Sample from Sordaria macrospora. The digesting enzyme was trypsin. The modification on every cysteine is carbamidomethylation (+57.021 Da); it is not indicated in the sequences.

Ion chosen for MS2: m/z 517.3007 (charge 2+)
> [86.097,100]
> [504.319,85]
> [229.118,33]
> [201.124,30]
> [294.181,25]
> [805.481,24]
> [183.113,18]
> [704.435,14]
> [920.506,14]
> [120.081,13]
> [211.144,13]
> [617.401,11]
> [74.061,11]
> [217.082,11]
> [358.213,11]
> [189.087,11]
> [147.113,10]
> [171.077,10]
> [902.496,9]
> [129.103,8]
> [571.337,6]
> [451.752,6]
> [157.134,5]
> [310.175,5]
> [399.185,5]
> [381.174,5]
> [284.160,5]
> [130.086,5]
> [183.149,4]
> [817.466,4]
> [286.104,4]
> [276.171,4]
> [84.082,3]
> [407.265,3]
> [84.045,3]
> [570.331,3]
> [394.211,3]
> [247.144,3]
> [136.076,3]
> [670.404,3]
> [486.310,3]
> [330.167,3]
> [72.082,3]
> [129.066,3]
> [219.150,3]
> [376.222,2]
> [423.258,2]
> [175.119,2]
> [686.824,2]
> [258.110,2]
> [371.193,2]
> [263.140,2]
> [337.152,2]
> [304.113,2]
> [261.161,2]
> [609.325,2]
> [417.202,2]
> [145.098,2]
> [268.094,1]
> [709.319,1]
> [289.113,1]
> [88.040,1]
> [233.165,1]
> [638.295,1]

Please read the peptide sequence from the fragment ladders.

From precursor m/z 517.3007 and charge 2+, the neutral mass comes to 1032.587 Da.

Take water plus a proton (19.018) as the start and read the y series from the C-terminus:
y1 147.113: +128.095 = K
y2 294.181: +147.068 = F
y3 407.265: +113.084 = L/I
y4 504.319: +97.054 = P
y5 617.401: +113.082 = L/I
y6 704.435: +87.034 = S
y7 805.481: +101.046 = T
y8 920.506: +115.025 = D
Between the last y ion and the whole peptide (MH+): 113.09 = L/I

Beginning at a proton (1.007), read the b ions from the N-terminus:
b2 229.118: +228.111 = a gap that may be D + L/I, or E + V, or M + P (this step gives no order)
b3 330.167: +101.049 = T
b4 417.202: +87.035 = S

For the matched peptide, LDTSIPLFK, the calculated mass is 1032.586 Da. The steps do not tell L from I, so the letters chosen there are not shown by the ladders.

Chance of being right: 99%
Fragment assignments: 74.061 -> immonium T | 84.082 -> immonium K-NH3 | 86.097 -> immonium L/I | 88.040 -> immonium D | 120.081 -> immonium F | 129.103 -> y(1)-H2O | 130.086 -> y(1)-NH3 | 147.113 -> y(1) | 171.077 -> internal TS-H2O | 183.149 -> internal IP-CO | 189.087 -> internal TS | 201.124 -> a(2) | 211.144 -> internal IP | 217.082 -> internal DT | 229.118 -> b(2) | 233.165 -> internal LF-CO | 261.161 -> internal LF | 276.171 -> y(2)-H2O | 286.104 -> internal DTS-H2O | 294.181 -> y(2) | 304.113 -> internal DTS | 330.167 -> b(3) | 358.213 -> internal PLF | 399.185 -> b(4)-H2O | 407.265 -> y(3) | 417.202 -> b(4) | 451.752 -> y(8)-H2O 2+ | 486.310 -> y(4)-H2O | 504.319 -> y(4) | 609.325 -> b(6)-H2O | 617.401 -> y(5) | 704.435 -> y(6) | 805.481 -> y(7) | 902.496 -> y(8)-H2O | 920.506 -> y(8)